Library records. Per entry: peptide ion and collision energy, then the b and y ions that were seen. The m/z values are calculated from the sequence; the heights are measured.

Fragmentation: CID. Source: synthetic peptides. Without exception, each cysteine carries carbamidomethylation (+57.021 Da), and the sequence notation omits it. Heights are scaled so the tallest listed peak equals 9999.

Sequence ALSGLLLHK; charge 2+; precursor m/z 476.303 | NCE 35
mz:147.113 int:400 y1
mz:185.128 int:1600 b2
mz:272.160 int:500 b3
mz:284.172 int:800 y2
mz:312.216 int:100 y5²⁺
mz:329.182 int:300 b4
mz:340.726 int:200 y6²⁺
mz:384.242 int:7900 y7²⁺
mz:397.256 int:1200 y3
mz:440.784 int:1500 y8²⁺
mz:442.266 int:600 b5
mz:510.340 int:1899 y4
mz:555.350 int:600 b6
mz:623.424 int:700 y5
mz:668.434 int:300 b7
mz:680.445 int:2199 y6
mz:767.477 int:9999 y7
mz:805.493 int:1400 b8

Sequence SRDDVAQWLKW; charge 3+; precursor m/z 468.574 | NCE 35
mz:205.097 int:3300 y1
mz:287.135 int:500 b5²⁺
mz:316.681 int:2199 y4²⁺
mz:322.654 int:3999 b6²⁺
mz:333.192 int:2300 y2
mz:359.167 int:200 b3
mz:380.711 int:3401 y5²⁺
mz:386.683 int:8197 b7²⁺
mz:416.229 int:1999 y6²⁺
mz:446.276 int:4799 y3
mz:474.194 int:500 b4
mz:479.723 int:3899 b8²⁺
mz:536.265 int:4199 b9²⁺
mz:573.263 int:3601 b5
mz:580.790 int:100 y9²⁺
mz:600.312 int:6201 b10²⁺
mz:632.355 int:9999 y4
mz:644.300 int:3601 b6
mz:760.414 int:2099 y5
mz:772.358 int:1999 b7
mz:831.451 int:200 y6
mz:958.438 int:100 b8
mz:1071.522 int:1899 b9

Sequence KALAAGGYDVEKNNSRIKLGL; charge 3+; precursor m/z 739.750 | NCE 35
mz:302.207 int:200 y3
mz:313.223 int:300 b3
mz:366.706 int:200 b8²⁺
mz:384.261 int:900 b4
mz:393.763 int:200 y7²⁺
mz:424.219 int:100 b9²⁺
mz:430.302 int:300 y4
mz:450.785 int:200 y8²⁺
mz:455.298 int:1200 b5
mz:507.806 int:600 y9²⁺
mz:512.319 int:300 b6
mz:538.275 int:400 b11²⁺
mz:543.386 int:300 y5
mz:569.341 int:200 b7
mz:571.854 int:1500 y10²⁺
mz:602.322 int:200 b12²⁺
mz:636.375 int:1000 y11²⁺
mz:659.344 int:700 b13²⁺
mz:685.909 int:1999 y12²⁺
mz:699.488 int:800 y6
mz:716.365 int:200 b14²⁺
mz:732.404 int:200 b8
mz:743.423 int:100 y13²⁺
mz:786.520 int:200 y7
mz:824.954 int:500 y14²⁺
mz:837.932 int:300 b16²⁺
mz:847.431 int:1999 b9
mz:853.465 int:1800 y15²⁺
mz:881.976 int:7597 y16²⁺
mz:894.474 int:1200 b17²⁺
mz:900.562 int:500 y8
mz:917.495 int:7797 y17²⁺
mz:946.499 int:700 b10
mz:953.013 int:7797 y18²⁺
mz:958.521 int:2400 b18²⁺
mz:1009.555 int:7597 y19²⁺
mz:1014.605 int:1200 y9
mz:1043.574 int:400 b20²⁺
mz:1045.074 int:9999 y20²⁺
mz:1075.542 int:1200 b11
mz:1142.700 int:400 y10
mz:1203.637 int:200 b12
mz:1271.743 int:100 y11
mz:1370.811 int:200 y12